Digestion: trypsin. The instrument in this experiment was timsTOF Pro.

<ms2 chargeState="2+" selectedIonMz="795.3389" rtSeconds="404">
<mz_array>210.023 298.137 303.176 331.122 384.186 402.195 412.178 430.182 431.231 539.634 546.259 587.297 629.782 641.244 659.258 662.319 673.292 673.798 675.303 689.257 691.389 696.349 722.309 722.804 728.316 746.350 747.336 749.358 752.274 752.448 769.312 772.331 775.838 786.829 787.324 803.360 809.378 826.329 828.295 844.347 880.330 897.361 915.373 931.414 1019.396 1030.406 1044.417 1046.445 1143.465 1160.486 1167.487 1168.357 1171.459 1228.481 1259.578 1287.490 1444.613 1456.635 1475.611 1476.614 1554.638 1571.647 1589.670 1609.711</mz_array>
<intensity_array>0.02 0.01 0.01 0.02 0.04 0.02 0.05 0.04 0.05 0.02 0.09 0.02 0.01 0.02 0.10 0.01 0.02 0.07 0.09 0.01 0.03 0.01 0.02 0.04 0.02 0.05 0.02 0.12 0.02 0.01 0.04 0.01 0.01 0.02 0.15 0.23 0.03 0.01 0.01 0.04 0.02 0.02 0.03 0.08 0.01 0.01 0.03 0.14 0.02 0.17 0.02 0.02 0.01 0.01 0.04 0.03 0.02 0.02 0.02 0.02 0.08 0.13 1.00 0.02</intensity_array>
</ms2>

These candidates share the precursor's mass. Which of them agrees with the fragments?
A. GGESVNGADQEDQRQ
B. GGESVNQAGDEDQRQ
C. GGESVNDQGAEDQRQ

C, peptide GGESVNDQGAEDQRQ. Ion types: b and y; matched: 16 for A, 14 for B and 19 for C.

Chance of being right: 99%
Ions assigned:
1589.670,prec
803.360,y7
1160.486,y10
787.324,b8
1046.445,y9
659.258,b7
546.259,y4
675.303,y5
931.414,y8
673.798,y12(2+)
431.231,y3
746.350,y6
412.178,b5-H2O
769.312,b8-H2O
722.804,b14(2+)+i
844.347,b9
915.373,b10
1044.417,b11
1287.490,b13
722.309,b14(2+)
786.829,prec-NH3(2+)
331.122,b4
641.244,b7-H2O
1143.465,y10-NH3
897.361,b10-H2O
1476.614,y13+i
1475.611,y13
728.316,y6-H2O
303.176,y2
826.329,b9-H2O